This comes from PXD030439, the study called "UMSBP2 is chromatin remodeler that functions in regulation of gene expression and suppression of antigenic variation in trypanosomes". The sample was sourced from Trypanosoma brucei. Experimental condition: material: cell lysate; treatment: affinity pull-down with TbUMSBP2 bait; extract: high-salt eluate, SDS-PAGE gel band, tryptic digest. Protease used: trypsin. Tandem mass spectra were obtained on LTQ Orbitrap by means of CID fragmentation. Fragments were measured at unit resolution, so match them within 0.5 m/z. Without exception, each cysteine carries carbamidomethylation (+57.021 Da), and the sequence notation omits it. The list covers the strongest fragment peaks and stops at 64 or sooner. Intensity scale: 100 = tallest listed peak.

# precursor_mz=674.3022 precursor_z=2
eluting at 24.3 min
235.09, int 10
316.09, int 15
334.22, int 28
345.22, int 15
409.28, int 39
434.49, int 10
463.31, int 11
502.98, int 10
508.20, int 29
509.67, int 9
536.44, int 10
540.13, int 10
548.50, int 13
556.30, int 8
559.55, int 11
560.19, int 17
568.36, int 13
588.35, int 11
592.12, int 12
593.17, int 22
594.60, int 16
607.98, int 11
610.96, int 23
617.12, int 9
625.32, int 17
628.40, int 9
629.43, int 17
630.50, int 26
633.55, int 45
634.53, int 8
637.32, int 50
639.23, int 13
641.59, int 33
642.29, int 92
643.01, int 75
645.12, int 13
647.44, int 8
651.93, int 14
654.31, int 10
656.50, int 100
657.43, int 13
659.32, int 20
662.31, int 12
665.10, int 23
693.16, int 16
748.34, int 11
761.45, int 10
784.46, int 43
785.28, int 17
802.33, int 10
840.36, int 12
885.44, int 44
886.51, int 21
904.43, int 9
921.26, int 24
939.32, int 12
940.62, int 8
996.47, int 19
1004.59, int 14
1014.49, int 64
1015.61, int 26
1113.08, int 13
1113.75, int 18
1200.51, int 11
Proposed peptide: M(ox)SVETFEVM(ox)SR
ID confidence: 0.99
PTMs: oxidation on M1 and oxidation on M9 | Elemental formula: C55H90N14O21S2 | Theoretical neutral mass: 1346.5846 Da | Backbone bonds with an ion: 8 of 10 | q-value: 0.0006 | Species: Trypanosoma brucei | Precursor neutral mass: 1346.590 Da
Matched peaks: 235.09: b2, 316.09: b3-H2O, 334.22: b3, 409.28: y3, 463.31: b4, 508.20: y4 or y8++, 637.32: y5, 784.46: y6, 785.28: y6 isotope, 840.36: b7, 885.44: y7, 886.51: y7 isotope, 939.32: b8, 996.47: y8-H2O, 1014.49: y8, 1015.61: y8 isotope, 1200.51: y10